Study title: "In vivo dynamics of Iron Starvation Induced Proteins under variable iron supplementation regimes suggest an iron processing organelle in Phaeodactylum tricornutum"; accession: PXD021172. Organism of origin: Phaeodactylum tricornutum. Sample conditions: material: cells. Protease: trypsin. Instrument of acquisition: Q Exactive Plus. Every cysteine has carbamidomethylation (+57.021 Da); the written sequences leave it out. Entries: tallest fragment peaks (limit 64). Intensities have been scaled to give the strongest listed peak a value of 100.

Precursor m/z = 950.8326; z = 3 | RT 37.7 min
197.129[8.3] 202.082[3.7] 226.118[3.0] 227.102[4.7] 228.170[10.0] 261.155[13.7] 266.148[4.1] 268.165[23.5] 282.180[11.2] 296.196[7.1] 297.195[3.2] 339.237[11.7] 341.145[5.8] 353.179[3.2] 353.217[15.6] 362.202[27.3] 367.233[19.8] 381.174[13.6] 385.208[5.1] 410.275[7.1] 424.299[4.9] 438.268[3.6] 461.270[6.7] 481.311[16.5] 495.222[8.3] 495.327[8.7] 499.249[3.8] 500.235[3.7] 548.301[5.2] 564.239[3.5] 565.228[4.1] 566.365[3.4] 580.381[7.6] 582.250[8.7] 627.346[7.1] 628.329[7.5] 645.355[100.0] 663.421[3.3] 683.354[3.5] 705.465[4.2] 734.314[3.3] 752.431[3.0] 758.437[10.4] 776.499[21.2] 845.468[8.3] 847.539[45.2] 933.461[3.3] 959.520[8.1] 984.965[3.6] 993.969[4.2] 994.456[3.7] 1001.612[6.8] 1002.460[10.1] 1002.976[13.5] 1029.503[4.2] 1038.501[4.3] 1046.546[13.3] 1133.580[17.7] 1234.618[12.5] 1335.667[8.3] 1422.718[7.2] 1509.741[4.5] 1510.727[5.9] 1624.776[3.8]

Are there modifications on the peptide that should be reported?
The answer is no.

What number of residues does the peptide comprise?
29 residues in total.

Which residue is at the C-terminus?
Lysine, written K.

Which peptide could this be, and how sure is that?
APVVKPAIAPGPENSSTTSSNSLPSVTNK
Confidence in the match: 99%
Competing matches: n/a

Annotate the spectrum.
261.155,y2
362.202,y3
461.270,y4
548.301,y5
645.355,y6
758.437,y7
845.468,y8
959.520,y9
1046.546,y10
1133.580,y11
1234.618,y12
1335.667,y13
1422.718,y14
1509.741,y15
268.165,b3
367.233,b4
495.327,b5
663.421,b7
776.499,b8
847.539,b9
1001.612,b11
627.346,y6-H2O
628.329,y6-NH3
993.969,y20-NH3++
1038.501,b22-NH3++
339.237,a4
197.129,internal PV
202.082,internal NS
226.118,internal APG
227.102,internal PE
228.170,internal VK
282.180,internal PAI
296.196,internal PVV
341.145,internal PEN
353.217,internal PAIA
381.174,internal PGPE
385.208,internal SLPS
410.275,internal KPAI
499.249,internal PSVTN
582.250,internal PGPENS

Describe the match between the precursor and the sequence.
Theory gives m/z 950.8330; the error is then -0.4 ppm.

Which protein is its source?
Uncharacterized protein (PHATRDRAFT_36590, B7G1S5), residues 47 to 75.

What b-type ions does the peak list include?
b3, b4, b5, b7, b8, b9 and b11.